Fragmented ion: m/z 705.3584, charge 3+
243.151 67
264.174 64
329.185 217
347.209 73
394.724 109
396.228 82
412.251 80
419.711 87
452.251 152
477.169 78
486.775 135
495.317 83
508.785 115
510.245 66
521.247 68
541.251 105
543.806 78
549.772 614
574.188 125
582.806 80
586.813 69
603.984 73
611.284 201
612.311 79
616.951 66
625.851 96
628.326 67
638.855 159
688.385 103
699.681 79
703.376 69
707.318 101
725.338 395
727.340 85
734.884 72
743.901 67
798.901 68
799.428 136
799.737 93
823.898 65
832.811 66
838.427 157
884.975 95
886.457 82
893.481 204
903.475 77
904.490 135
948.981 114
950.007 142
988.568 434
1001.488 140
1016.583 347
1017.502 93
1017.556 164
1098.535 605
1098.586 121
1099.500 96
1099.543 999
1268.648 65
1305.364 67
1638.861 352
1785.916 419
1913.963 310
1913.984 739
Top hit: SIQFGQK(cam)GIPYLNTYDGR
Chance of being right: 35%
Marked peaks: y4 at 510.245 | y5 at 611.284 | y6 at 725.338 | y7 at 838.427 | y7²⁺ at 419.711 | y8 at 1001.488 | y9 at 1098.535 | y9²⁺ at 549.772 | y11 at 1268.648 | y14 at 1638.861 | y15 at 1785.916 | y16 at 1913.963 | b3 at 329.185 | b8 at 903.475 | b8²⁺ at 452.251 | b9²⁺ at 508.785 | b11²⁺ at 638.855 | y6-H2O at 707.318 | y9-NH3²⁺ at 541.251 | y16-NH3²⁺ at 948.981 | b8-NH3 at 886.457 | b13-NH3²⁺ at 743.901

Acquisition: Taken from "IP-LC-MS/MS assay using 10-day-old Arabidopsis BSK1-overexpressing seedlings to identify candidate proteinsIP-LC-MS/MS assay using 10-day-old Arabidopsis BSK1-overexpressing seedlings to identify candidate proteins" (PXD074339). The sample was obtained from Arabidopsis thaliana. The sample: material: seedlings; time: 10 days; extract: anti-GFP immunoprecipitation. Protease: trypsin. Data were collected with CID fragmentation on timsTOF Pro.